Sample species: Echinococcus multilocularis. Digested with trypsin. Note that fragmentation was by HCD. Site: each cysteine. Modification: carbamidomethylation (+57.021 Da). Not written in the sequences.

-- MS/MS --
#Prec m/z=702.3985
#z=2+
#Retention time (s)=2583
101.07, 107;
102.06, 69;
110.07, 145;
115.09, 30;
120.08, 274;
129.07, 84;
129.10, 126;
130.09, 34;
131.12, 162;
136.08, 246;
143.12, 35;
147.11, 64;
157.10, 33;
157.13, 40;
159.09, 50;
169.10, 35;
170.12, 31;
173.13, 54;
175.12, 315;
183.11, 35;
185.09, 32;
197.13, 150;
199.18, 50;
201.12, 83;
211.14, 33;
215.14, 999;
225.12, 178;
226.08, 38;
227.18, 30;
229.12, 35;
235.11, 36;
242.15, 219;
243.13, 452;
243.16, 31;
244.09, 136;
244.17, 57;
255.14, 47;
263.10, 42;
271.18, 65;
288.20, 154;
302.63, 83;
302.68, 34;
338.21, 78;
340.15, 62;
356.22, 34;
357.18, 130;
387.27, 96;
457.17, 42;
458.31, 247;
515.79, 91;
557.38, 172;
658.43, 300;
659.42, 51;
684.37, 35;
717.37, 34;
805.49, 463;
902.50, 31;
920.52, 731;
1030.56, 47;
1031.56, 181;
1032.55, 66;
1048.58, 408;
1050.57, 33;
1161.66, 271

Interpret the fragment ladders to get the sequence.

A precursor at m/z 702.3985 with charge 2+ means a neutral mass of 1402.782 Da.

y ladder as read from the C-terminus, with water plus a proton (19.018) as the base:
y1 175.12: +156.10 = R
y2 288.20: +113.08 = L/I
y3 387.27: +99.07 = V
y4 458.31: +71.04 = A
y5 557.38: +99.07 = V
y6 658.43: +101.05 = T
y7 805.49: +147.06 = F
y8 920.52: +115.03 = D
y9 1048.58: +128.06 = Q
y10 1161.66: +113.08 = L/I
Last y -> MH+ (whole peptide): 242.13 = possibly E + L/I, or K + N

Reading the b ions from the N-terminus, with a proton (1.007) as the start:
b2 243.13: +242.12 = possibly E + L/I, or K + N
b3 356.22: +113.09 = L/I

Putting the steps together: (242.12 Da)LQDFTVAVLR. This is not a full sequence. Mass does not tell L from I, so L stands for either.

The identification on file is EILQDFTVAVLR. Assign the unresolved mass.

- EI: calculated 242.127, observed 242.12
Calculated mass 1402.782 Da; observed 1402.782 Da.

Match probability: 0.99
Identified fragments: 101.07 imm Q | 102.06 a1+ | 120.08 imm F | 173.13 internal TV-CO | 175.12 y1+ | 183.11 internal TV-H2O | 199.18 internal IL-CO | 201.12 internal TV | 215.14 a2+ | 225.12 b2-H2O+ | 227.18 internal IL | 235.11 internal DF-CO | 242.15 internal LQ | 243.13 b2+ | 244.09 internal QD | 263.10 internal DF | 271.18 y2-NH3+ | 288.20 y2+ | 338.21 b3-H2O+ | 356.22 b3+ | 357.18 internal LQD | 387.27 y3+ | 458.31 y4+ | 515.79 y9-H2O++ | 557.38 y5+ | 658.43 y6+ | 805.49 y7+ | 920.52 y8+ | 1031.56 y9-NH3+ | 1048.58 y9+ | 1161.66 y10+